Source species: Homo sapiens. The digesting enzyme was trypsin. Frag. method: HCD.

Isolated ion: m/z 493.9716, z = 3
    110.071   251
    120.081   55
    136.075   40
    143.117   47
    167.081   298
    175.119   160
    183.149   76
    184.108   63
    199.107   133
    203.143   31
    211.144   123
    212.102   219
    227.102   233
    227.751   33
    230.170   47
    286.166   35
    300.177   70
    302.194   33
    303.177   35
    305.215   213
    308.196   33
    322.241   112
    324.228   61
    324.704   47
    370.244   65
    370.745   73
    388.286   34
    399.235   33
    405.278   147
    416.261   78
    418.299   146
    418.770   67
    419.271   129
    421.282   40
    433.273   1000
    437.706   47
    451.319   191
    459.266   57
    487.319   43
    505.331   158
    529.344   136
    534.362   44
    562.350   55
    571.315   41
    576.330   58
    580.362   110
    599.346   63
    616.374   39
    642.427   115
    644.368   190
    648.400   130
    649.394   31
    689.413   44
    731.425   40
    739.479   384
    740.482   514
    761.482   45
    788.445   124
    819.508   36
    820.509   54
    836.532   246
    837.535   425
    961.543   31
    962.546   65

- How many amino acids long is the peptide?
  10 residues.

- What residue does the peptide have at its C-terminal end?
  Arginine [R].

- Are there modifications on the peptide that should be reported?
  Yes, this peptide has a TMTpro tag on the N-terminus.

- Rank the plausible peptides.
  [+304.2071]-QPNPPLILQR
Match probability: 0.99
Close rivals: -

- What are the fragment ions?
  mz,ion
175.119,y1
303.177,y2
416.261,y3
529.344,y4
642.427,y5
739.479,y6
370.244,y6^2+
836.532,y7
418.770,y7^2+
433.273,b1
644.368,b3
399.235,y3-NH3
819.508,y7-NH3
405.278,a1
616.374,a3
308.196,internal PPL
324.228,internal PLI
421.282,internal PPLI
534.362,internal PPLIL
305.215,tag ion

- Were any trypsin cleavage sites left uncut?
  No site was missed.

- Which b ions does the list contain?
  b1 and b3.

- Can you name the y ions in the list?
  y1, y2, y3, y4, y5, y6 and y7.

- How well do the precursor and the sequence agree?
  m/z calculated: 493.9704. Resulting error: +2.4 ppm.